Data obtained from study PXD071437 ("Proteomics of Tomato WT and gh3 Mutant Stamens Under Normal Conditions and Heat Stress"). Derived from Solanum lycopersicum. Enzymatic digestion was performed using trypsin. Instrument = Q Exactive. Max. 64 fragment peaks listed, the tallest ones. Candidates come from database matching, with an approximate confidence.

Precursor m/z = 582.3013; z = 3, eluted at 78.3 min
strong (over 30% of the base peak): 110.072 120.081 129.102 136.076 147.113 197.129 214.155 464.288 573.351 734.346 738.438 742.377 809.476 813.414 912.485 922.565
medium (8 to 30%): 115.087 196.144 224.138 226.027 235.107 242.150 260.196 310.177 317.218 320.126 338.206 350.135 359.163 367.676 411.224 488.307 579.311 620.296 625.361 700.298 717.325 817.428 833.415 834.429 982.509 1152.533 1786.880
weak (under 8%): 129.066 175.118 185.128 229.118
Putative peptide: NKETFNVVAYDFGIK [firm]
Modified residues: none
Calculated monoisotopic mass: 1743.8832 Da
Mass error: -0.6 ppm
Explained intensity: 54%
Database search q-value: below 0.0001
From protein: carbamoyl-phosphate synthase (glutamine-hydrolyzing) (A0A3Q7FR13)
Protein positions: 269-283
Species: Solanum lycopersicum
Observed mass: 1743.882 Da
Assignments:
- 120.081: imm(F)
- 129.102: y1-18
- 136.076: imm(Y)
- 147.113: y1
- 235.107: AY internal
- 260.196: y2
- 317.218: y3
- 320.126: DFG internal
- 350.135: AYD internal
- 359.163: b6-17^2+
- 367.676: b6^2+
- 464.288: y4
- 579.311: y5
- 717.325: b6-17
- 734.346: b6
- 742.377: y6
- 813.414: y7
- 833.415: b7
- 912.485: y8